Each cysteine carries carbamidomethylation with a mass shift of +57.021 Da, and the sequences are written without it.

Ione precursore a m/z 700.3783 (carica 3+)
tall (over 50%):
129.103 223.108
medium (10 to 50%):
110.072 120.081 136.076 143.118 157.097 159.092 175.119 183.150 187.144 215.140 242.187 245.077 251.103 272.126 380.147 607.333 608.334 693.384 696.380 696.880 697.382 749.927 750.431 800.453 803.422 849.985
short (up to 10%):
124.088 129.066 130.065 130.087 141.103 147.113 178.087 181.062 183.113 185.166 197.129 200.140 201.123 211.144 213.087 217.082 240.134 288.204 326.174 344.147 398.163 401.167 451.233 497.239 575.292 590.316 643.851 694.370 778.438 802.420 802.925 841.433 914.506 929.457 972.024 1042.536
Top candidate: GVDEVTIVNILTNRSNAQR (0.99)
Source protein: Annexin A2 (ANXA2, P07355)
Location: 50-68
Precursor neutral mass: 2098.113 Da
Residues whose order the peaks leave open: G1-V2, N9-R14, S15-Q18
Assigned peaks: y1 (175.119), y5 (575.292), y11 2+ (643.851), y12 2+ (693.384), y13 2+ (749.927), y14 2+ (800.453), y15 2+ (849.985), y16 2+ (914.506), y17 2+ (972.024), b2 (157.097), b3 (272.126), b4 (401.167), y8-NH3 (929.457), y9-NH3 (1042.536), a2 (129.103), p-H2O 3+ (694.370), int(VDE) (344.147), y13 2+ 13C (750.431)

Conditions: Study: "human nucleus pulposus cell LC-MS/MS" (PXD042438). The material is from Homo sapiens. Conditions of this sample: material: nucleus pulposus cells; extract: co-immunoprecipitate, SDS-PAGE in-gel digest. The protease here was trypsin. Fragmentation: HCD; instrument: Q Exactive.